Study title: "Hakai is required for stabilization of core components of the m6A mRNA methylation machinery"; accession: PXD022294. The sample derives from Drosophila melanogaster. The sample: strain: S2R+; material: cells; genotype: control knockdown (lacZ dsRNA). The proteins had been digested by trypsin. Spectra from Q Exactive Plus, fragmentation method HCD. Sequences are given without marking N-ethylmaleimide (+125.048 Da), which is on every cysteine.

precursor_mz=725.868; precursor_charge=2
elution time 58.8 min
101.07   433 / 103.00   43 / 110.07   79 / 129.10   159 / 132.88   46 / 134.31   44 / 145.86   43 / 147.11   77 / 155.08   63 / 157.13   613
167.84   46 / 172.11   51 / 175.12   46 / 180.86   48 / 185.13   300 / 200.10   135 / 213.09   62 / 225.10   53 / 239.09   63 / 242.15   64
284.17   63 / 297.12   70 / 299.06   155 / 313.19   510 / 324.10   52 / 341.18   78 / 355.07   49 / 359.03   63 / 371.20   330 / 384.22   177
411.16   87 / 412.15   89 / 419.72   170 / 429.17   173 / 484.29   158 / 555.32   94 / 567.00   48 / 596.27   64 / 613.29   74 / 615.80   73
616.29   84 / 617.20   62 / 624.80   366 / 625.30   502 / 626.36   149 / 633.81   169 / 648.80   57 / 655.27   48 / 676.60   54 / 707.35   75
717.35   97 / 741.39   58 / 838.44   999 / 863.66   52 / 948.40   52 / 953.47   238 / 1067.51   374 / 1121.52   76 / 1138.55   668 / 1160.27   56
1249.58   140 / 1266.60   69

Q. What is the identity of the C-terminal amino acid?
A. K, that is, lysine.

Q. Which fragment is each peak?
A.
147.11 y1 +K
284.17 y2 +H
371.20 y3 +S
484.29 y4 +I
555.32 y5 +A
626.36 y6 +A
741.39 y7 +D
838.44 y8 +P
419.72 y8^2
953.47 y9 +D
1067.51 y10 +N
1138.55 y11 +A
1266.60 y12 +Q
633.81 y12^2
185.13 b2 +AI
313.19 b3 +Q
384.22 b4 +A
613.29 b6 +ND
129.10 y1-H2O
1121.52 y11-NH3
1249.58 y12-NH3
624.80 y12-H2O^2
625.30 y12-NH3^2
596.27 b6-NH3
157.13 a2
717.35 parent-NH3^2
172.11 int(QA-CO)
200.10 int(QA)
213.09 int(DP)
225.10 int(SH)
242.15 int(IQ)
429.17 int(QAND)
101.07 Imm-Q
110.07 Imm-H

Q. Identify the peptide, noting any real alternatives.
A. AIQANDPDAAISHK (confident, 99%)

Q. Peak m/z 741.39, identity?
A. You are looking at y7 at m/z 741.39, which corresponds to the last 7 residues (DAAISHK), charge 1+.

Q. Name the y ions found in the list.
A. y1, y2, y3, y4, y5, y6, y7, y8, y9, y10, y11 and y12.